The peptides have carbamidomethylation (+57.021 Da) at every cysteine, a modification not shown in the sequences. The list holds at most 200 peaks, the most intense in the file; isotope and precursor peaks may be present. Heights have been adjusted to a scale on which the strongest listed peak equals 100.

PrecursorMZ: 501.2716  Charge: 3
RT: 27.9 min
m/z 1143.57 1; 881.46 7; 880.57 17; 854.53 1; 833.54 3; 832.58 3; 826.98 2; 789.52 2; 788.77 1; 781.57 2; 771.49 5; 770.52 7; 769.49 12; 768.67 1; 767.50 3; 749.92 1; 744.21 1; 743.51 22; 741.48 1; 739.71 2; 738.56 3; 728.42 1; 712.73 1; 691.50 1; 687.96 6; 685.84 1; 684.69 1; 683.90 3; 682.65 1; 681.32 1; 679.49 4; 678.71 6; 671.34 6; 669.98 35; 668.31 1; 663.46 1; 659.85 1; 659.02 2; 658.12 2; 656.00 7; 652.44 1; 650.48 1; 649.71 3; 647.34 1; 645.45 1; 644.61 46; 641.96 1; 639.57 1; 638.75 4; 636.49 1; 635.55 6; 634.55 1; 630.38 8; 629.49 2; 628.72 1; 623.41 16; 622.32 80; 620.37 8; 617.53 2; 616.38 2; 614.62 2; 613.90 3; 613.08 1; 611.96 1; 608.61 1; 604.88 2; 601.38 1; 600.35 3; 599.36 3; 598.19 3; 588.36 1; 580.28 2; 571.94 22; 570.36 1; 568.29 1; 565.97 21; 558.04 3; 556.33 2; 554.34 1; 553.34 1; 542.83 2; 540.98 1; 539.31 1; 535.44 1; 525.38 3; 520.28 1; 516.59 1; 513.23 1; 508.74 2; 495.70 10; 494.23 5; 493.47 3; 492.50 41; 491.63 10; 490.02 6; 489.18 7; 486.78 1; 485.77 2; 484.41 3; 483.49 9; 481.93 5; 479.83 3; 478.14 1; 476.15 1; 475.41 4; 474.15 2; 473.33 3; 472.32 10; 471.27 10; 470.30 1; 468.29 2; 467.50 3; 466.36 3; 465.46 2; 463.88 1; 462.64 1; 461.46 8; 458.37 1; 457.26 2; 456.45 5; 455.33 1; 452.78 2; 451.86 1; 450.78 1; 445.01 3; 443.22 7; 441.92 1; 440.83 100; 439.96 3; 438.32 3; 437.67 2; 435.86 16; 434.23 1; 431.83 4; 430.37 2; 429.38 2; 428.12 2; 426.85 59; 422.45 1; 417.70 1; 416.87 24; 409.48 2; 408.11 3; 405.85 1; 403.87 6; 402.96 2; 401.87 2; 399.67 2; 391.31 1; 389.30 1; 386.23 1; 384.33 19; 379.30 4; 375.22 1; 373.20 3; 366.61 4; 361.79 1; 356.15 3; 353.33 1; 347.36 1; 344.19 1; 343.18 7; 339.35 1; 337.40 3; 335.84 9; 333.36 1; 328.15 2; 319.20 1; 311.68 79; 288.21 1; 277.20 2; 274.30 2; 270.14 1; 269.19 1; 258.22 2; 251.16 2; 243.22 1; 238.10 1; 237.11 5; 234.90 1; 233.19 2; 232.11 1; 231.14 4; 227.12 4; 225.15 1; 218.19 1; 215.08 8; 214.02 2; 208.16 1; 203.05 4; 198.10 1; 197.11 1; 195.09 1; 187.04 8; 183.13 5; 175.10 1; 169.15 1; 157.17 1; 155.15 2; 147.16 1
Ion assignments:
- y4+, 438.32
- y5+, 525.38
- y6+, 622.32
- y6++, 311.68
- y8+, 832.58
- y8++, 416.87
- y12++, 644.61
- b2+, 215.08
- b6++, 335.84
- b7+, 767.50
- b7++, 384.33
- b8+, 880.57
- b8++, 440.83
- a2+ or y2-NH3+, 187.04
- p-H2O+++, 495.70
- y6+ isotope, 623.41
- b7+ isotope, 768.67
- b8+ isotope, 881.46
Rank 1: DVGRLEPIPSYAGK
Certainty: 99%
Modifications: none
Chemical formula: C67H108N18O21
Theoretical neutral mass: 1500.7936 Da
Precursor mass error: -0.4 ppm
Explained intensity: 40%
Bonds covered: 6 of 13
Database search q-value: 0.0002
Protein's organism: Trypanosoma brucei
Measured neutral mass: 1500.793 Da

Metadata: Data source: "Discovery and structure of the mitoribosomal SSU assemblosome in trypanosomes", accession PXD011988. The sample derives from Trypanosoma brucei brucei TREU927. Sample details: strain: TREU927; material: affinity-purified mitoribosomal small subunit assembly intermediate. The sample was digested using trypsin. The mass spectrometer used for acquisition was LTQ Orbitrap Elite. MS2 resolution: low (0.5 m/z tolerance).